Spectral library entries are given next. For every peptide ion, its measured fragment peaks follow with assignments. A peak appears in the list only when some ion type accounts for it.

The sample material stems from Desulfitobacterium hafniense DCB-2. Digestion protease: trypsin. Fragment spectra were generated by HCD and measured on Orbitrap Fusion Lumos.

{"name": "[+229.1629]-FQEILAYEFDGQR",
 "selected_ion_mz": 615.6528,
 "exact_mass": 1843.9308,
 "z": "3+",
 "m_z": [102.055, 120.081, 136.076, 157.134, 158.093, 175.120, 185.129, 186.088, 207.114, 230.171, 235.109, 263.104, 265.119, 286.152, 293.114, 301.116, 303.179, 343.174, 349.246, 360.201, 364.152, 377.241, 448.185, 458.202, 475.228, 477.305, 505.300, 605.271, 606.348, 622.297, 634.343, 719.432, 733.330, 747.427, 751.340, 832.517, 860.512, 897.382, 903.555, 914.404, 931.549, 985.441, 1098.526],
 "h": [3.2, 5.4, 36.0, 1.5, 3.0, 12.5, 1.1, 2.8, 8.4, 7.0, 4.5, 1.8, 6.8, 2.4, 5.5, 1.2, 1.3, 3.9, 2.9, 47.8, 1.4, 11.5, 1.1, 2.9, 9.4, 3.2, 23.7, 2.9, 19.7, 26.3, 100.0, 10.4, 4.5, 56.3, 21.9, 2.3, 23.3, 1.3, 1.1, 23.4, 15.3, 20.5, 7.3],
 "ann": ["E immonium", "F immonium", "Y immonium", "internal LA-CO", "y1-NH3", "y1", "internal LA", "internal GQ", "internal AY-CO", "whole tag", "internal AY", "internal FD", "internal YE-CO", "y2-NH3", "internal YE", "internal DGQ", "y2", "y3-NH3", "a1", "y3", "internal AYE", "b1", "internal FDGQ", "y4-NH3", "y4", "a2", "b2", "y5-NH3", "a3", "y5", "b3", "a4", "y6-H2O", "b4", "y6", "a5", "b5", "y7-NH3", "a6", "y7", "b6", "y8", "y9"]}
Probability: 0.99

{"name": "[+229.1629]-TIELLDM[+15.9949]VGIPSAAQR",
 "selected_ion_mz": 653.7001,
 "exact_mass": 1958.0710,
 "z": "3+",
 "m_z": [157.098, 158.093, 167.082, 175.120, 185.093, 200.104, 219.117, 229.119, 230.171, 238.120, 247.112, 256.130, 263.071, 286.152, 303.179, 315.173, 327.168, 331.219, 342.204, 357.190, 374.216, 376.155, 416.309, 444.304, 445.254, 455.227, 532.286, 545.352, 573.347, 611.329, 612.313, 629.339, 658.437, 668.421, 686.432, 742.424, 771.521, 781.505, 799.445, 799.515, 896.533, 898.514, 914.543, 997.581, 1061.579, 1096.578, 1153.671, 1217.669],
 "h": [3.4, 2.1, 3.3, 13.1, 3.8, 3.0, 3.4, 7.6, 5.6, 5.5, 3.0, 7.2, 18.4, 5.5, 2.2, 8.4, 5.9, 8.4, 4.1, 3.5, 3.1, 6.3, 2.7, 12.0, 6.8, 3.5, 15.9, 5.1, 56.4, 4.2, 9.2, 100.0, 6.5, 4.0, 65.5, 6.7, 3.5, 2.6, 43.6, 20.4, 2.7, 9.2, 60.8, 7.8, 12.7, 2.1, 4.2, 3.9],
 "ann": ["internal VG", "y1-NH3", "internal PS-H2O", "y1", "internal PS", "internal AQ", "internal M[+15.9949]V-CO", "internal LD", "whole tag", "internal PSA-H2O", "internal M[+15.9949]V", "internal PSA", "internal DM[+15.9949]", "y2-NH3", "y2", "y6²⁺", "internal PSAA", "b1", "internal LLD", "y3-NH3", "y3", "internal LDM[+15.9949]", "a2", "b2", "y4", "internal PSAAQ", "y5", "a3", "b3", "y6-H2O", "y6-NH3", "y6", "a4", "b4-H2O", "b4", "y7", "a5", "b5-H2O", "y8", "b5", "b6-H2O", "y9", "b6", "b7-CH4SO", "b7", "y11-CH4SO", "b9-CH4SO", "b9"]}
Probability: 0.99

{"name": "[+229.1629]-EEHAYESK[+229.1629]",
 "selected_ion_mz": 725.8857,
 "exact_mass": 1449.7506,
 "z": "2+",
 "m_z": [110.072, 209.104, 230.171, 249.100, 267.110, 331.219, 338.147, 359.214, 376.277, 460.263, 463.310, 488.258, 501.211, 574.344, 592.353, 597.322, 625.317, 668.359, 696.354, 716.880, 755.417, 826.454, 831.422, 859.419, 945.503, 960.465, 963.513, 988.461, 1047.494, 1057.481, 1074.548, 1075.490, 1092.555],
 "h": [14.7, 10.7, 100.0, 4.7, 12.7, 22.8, 9.6, 51.5, 15.7, 29.2, 50.7, 76.4, 5.0, 5.9, 36.7, 32.8, 64.2, 22.5, 56.6, 9.0, 52.5, 62.0, 13.3, 28.0, 4.4, 13.2, 42.9, 35.2, 4.4, 6.8, 4.2, 9.9, 22.7],
 "ann": ["H immonium", "internal HA", "whole tag", "internal EH-H2O", "internal EH", "a1", "internal EHA", "b1", "y1", "a2", "y2", "b2", "internal EHAY", "y3-H2O", "y3", "a3", "b3", "a4", "b4", "precursor-H2O²⁺", "y4", "y5", "a5", "b5", "y6-H2O", "a6", "y6", "b6", "a7", "b7-H2O", "y7-H2O", "b7", "y7"]}
Probability: 0.99

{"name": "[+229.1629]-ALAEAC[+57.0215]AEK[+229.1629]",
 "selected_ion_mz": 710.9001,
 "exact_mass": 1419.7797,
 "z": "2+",
 "m_z": [157.134, 185.129, 201.088, 230.171, 232.076, 272.125, 273.213, 301.208, 361.119, 376.277, 385.209, 386.298, 414.293, 432.156, 457.335, 485.330, 487.310, 505.321, 576.357, 586.378, 614.373, 657.416, 685.410, 701.893, 736.388, 807.425, 817.447, 845.442, 888.487, 916.479, 918.460, 936.468, 1007.506, 1017.526, 1045.521, 1120.590],
 "h": [2.2, 3.0, 2.3, 100.0, 3.3, 1.7, 30.6, 58.7, 2.9, 33.9, 2.7, 13.7, 44.4, 2.3, 6.1, 32.1, 3.4, 15.8, 16.7, 12.0, 45.2, 4.7, 22.6, 3.4, 21.0, 26.9, 10.5, 24.5, 2.9, 13.3, 3.7, 17.0, 31.3, 4.4, 15.6, 17.1],
 "ann": ["internal LA-CO", "internal LA", "internal AE", "whole tag", "internal AC[+57.0215]", "internal AEA", "a1", "b1", "internal EAC[+57.0215]", "y1", "internal LAEA", "a2", "b2", "internal AEAC[+57.0215]", "a3", "b3", "y2-H2O", "y2", "y3", "a4", "b4", "a5", "b5", "precursor-H2O²⁺", "y4", "y5", "a6", "b6", "a7", "b7", "y6-H2O", "y6", "y7", "a8", "b8", "y8"]}
Probability: 0.99

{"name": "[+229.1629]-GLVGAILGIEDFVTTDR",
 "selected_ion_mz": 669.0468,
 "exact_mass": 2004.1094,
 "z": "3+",
 "m_z": [120.081, 143.118, 158.093, 171.113, 175.119, 230.171, 235.109, 263.103, 273.120, 284.197, 287.193, 372.281, 391.195, 400.278, 475.215, 492.243, 499.346, 556.367, 591.311, 599.409, 627.405, 712.495, 738.380, 740.489, 853.407, 853.573, 910.595, 964.438, 982.449, 1095.537, 1134.551, 1135.548, 1152.555, 1265.635],
 "h": [9.1, 11.2, 4.1, 3.3, 24.8, 6.4, 2.9, 3.1, 4.8, 2.9, 5.3, 3.0, 6.8, 9.6, 4.1, 17.9, 10.1, 36.8, 15.1, 18.6, 100.0, 8.5, 23.6, 71.2, 17.3, 9.0, 30.6, 6.9, 24.6, 6.5, 3.2, 3.3, 33.3, 5.5],
 "ann": ["F immonium", "internal LG-CO", "y1-NH3", "internal LG", "y1", "whole tag", "internal DF-CO", "internal DF", "y2-NH3", "internal ILG", "b1", "a2", "y3", "b2", "y4-NH3", "y4", "b3", "b4", "y5", "a5", "b5", "a6", "y6", "b6", "y7", "b7", "b8", "y8-H2O", "y8", "y9", "y10-H2O", "y10-H2O 13C", "y10", "y11"]}
Probability: 0.99

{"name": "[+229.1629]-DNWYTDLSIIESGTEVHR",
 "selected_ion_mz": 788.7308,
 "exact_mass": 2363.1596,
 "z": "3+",
 "m_z": [110.072, 136.076, 158.093, 159.092, 173.129, 175.120, 183.113, 201.124, 215.140, 217.083, 230.171, 237.135, 243.135, 295.152, 312.179, 345.199, 394.221, 411.248, 431.247, 459.242, 540.291, 617.327, 641.338, 645.322, 698.360, 767.382, 768.369, 780.391, 785.392, 808.386, 891.423, 896.424, 909.433, 914.435, 1006.449, 1009.508, 1010.499, 1024.460, 1027.519, 1109.550, 1137.545, 1140.603, 1196.581, 1206.566, 1224.576, 1227.635, 1319.649],
 "h": [11.5, 36.4, 4.1, 4.2, 8.0, 28.9, 3.2, 12.6, 5.6, 8.2, 6.4, 3.7, 4.6, 14.8, 9.7, 9.0, 4.1, 13.1, 4.1, 25.1, 5.3, 24.5, 5.9, 68.6, 19.0, 4.3, 4.4, 11.2, 51.1, 42.6, 4.0, 12.9, 19.0, 57.5, 4.7, 4.1, 4.0, 100.0, 51.5, 3.0, 16.4, 12.0, 4.6, 46.4, 21.2, 13.4, 4.1],
 "ann": ["H immonium", "Y immonium", "y1-NH3", "W immonium", "internal LS-CO", "y1", "internal LS-H2O", "internal LS", "internal IE-CO", "internal TD", "whole tag", "internal VH", "internal IE", "y2-NH3", "y2", "b1", "y3-NH3", "y3", "a2", "b2", "y4", "a3", "y5", "b3", "y6", "y7-H2O", "y7-NH3", "a4", "y7", "b4", "b5-H2O", "y8-H2O", "b5", "y8", "b6-H2O", "y9-H2O", "y17²⁺", "b6", "y9", "a7", "b7", "y10", "a8", "b8-H2O", "b8", "y11", "b9-H2O"]}
Probability: 0.99